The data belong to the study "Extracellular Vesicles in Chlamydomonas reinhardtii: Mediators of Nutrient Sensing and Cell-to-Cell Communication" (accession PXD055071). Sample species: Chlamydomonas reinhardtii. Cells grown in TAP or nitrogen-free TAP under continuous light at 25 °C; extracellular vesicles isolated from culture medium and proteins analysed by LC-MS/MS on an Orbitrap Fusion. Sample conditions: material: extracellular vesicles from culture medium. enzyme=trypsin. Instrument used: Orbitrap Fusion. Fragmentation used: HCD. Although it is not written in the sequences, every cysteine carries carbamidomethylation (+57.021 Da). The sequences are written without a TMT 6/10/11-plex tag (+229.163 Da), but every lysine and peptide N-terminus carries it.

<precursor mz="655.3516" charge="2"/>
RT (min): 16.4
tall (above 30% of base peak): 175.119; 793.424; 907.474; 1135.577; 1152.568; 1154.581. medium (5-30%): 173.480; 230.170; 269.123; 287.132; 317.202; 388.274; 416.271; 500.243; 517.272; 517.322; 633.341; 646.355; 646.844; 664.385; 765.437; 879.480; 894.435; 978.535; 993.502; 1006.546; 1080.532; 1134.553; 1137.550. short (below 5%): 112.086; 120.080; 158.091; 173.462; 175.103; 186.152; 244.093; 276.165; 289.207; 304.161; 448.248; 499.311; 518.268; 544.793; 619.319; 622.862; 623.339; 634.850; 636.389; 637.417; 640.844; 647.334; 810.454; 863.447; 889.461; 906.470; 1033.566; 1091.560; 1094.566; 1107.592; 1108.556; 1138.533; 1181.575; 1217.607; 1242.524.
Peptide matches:
1. SVTFENVER, confident, 99%
PTMs: only the fixed ones | Calculated monoisotopic mass: 1308.6877 Da | Precursor error: +0.7 ppm | Explained intensity: 58% | From protein: Ras-related protein YPTC6 (YPTC6, Q39572) | Protein positions: 97-105 | Measured neutral mass: 1308.689 Da
Assignments: 112.086 [immonium R-17], 120.080 [immonium F], 158.091 [y1-17], 175.119 [y1], 230.170 [intact tag], 244.093 [EN internal], 287.132 [y2-17], 289.207 [a1], 304.161 [y2], 317.202 [b1], 388.274 [a2], 416.271 [b2], 499.311 [b3-18], 500.243 [y4-17], 517.272 [y4], 517.322 [b3], 636.389 [a4], 646.355 [prec-18^2+], 646.844 [prec-17^2+], 664.385 [b4], 765.437 [a5], 793.424 [b5], 879.480 [a6], 889.461 [b6-18], 894.435 [y7], 907.474 [b6], 993.502 [y8], 1006.546 [b7], 1107.592 [a8], 1135.577 [b8]